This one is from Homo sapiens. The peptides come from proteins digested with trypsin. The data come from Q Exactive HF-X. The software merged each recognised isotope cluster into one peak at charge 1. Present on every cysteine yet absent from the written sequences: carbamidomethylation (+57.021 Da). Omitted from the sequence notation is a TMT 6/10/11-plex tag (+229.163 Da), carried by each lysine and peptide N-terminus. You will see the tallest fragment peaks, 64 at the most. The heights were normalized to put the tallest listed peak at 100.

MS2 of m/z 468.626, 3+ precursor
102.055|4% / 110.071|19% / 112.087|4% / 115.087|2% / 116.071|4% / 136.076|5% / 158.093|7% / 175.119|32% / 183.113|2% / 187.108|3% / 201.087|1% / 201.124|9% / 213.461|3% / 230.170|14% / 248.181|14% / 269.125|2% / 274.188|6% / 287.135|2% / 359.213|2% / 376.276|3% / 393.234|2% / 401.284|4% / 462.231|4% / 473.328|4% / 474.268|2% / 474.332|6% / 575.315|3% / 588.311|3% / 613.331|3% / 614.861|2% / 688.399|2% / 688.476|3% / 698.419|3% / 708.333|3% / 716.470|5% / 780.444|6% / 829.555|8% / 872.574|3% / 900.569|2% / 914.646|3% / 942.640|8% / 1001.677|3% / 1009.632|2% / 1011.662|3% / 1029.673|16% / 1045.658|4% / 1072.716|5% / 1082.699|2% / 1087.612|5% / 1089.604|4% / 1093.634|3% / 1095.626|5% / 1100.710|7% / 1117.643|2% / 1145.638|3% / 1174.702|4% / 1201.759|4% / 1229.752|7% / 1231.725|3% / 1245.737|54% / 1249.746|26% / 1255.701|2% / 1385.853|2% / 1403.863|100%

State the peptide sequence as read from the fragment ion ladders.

With a charge of 3+, the precursor at m/z 468.626 amounts to 1402.856 Da as a neutral molecule.

y series, read from the C-terminus, beginning at water plus a proton (19.018):
y1 175.119: +156.101 = R
y(n) 462.231: +287.112 = a gap that fits T + W (order open)
y(n) 575.315: +113.084 = L/I
y(n) 688.399: +113.084 = L/I
y(n) 1045.658: +357.259 = K(+229.16)
MH+ exceeds the last y ion by 358.21, corresponding to E with the terminal +229.16

b series, read from the N-terminus, beginning at a proton (1.007):
b1 359.213: +358.206 = E with the terminal +229.16
b2 716.470: +357.257 = K(+229.16)
b3 829.555: +113.085 = L/I
b4 942.640: +113.085 = L/I
b5 1029.673: +87.033 = S
b6 1100.710: +71.037 = A
b7 1229.752: +129.042 = E
Delta mass, final b ion to full peptide (MH+ minus water): 156.10 = R

The peptide in the match is EKLLSAER, at 1402.855 Da by calculation. The steps do not tell L from I, so the letters chosen there are not shown by the ladders.

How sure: 99%
Explained peaks: 102.055 imm. E | 112.087 imm. R-NH3 | 158.093 y_1-NH3+ | 175.119 y_1+ | 230.170 cleaved tag | 287.135 y_2-NH3+ | 359.213 b_1+ | 462.231 y_4+ | 575.315 y_5+ | 688.399 y_6+ | 688.476 a_2+ | 716.470 b_2+ | 829.555 b_3+ | 914.646 a_4+ | 942.640 b_4+ | 1001.677 a_5+ | 1011.662 b_5-H2O+ | 1029.673 b_5+ | 1045.658 y_7+ | 1072.716 a_6+ | 1082.699 b_6-H2O+ | 1100.710 b_6+ | 1201.759 a_7+ | 1229.752 b_7+ | 1403.863 p+